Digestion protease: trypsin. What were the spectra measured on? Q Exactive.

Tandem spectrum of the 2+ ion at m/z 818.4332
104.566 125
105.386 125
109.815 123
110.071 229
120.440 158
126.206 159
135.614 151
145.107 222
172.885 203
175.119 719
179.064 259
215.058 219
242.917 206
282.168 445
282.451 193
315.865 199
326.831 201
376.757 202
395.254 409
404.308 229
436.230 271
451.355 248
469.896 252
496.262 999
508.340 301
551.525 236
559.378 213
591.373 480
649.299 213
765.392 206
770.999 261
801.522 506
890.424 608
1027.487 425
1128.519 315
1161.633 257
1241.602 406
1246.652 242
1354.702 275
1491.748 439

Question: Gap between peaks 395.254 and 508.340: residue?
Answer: The gap amounts to 113.086; the matching residue is leucine or isoleucine (L/I) at residue mass 113.084.

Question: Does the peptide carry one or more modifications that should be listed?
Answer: Yes, it bears an iTRAQ 4-plex tag on the N-terminus.

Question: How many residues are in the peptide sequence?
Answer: The peptide is 12 residues long.

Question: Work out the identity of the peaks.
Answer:
  110.07 Imm-H
  175.12 y1
  282.17 b1
  395.25 b2
  496.26 y4
  508.34 b3
  591.37 b4-H2O
  890.42 y7
  1027.49 y8
  1128.52 y9
  1241.60 y10
  1354.70 y11

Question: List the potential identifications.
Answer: [iTRAQ4plex]-HLITHHQEPSHR [firm, 99%]

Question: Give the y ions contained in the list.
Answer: y1, y4, y7, y8, y9, y10 and y11.

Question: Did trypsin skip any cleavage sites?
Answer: Missed sites: 0.

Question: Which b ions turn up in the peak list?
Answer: b1, b2 and b3.